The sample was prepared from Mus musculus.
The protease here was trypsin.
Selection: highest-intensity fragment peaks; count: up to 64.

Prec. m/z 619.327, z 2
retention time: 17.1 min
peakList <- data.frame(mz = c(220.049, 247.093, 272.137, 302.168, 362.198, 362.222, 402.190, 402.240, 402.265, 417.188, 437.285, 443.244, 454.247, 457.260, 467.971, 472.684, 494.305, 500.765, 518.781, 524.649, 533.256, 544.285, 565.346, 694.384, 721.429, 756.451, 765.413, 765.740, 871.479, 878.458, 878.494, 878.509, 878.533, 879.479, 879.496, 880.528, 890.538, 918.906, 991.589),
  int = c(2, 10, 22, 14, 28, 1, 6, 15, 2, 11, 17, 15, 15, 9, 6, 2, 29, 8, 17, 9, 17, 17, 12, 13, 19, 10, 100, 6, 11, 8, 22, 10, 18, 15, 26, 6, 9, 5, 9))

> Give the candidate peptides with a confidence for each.
* DMLLAEAFSLK (prob. 0.99)

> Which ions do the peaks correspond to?
y4 494.305, b5 544.285, y5 565.346, y6 694.384, y7 765.413, y8 878.494, y9 991.589

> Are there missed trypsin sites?
No, none.

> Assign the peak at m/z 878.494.
Ion: y8. m/z: 878.494. Corresponds to the last 8 residues (LAEAFSLK), charge 1+.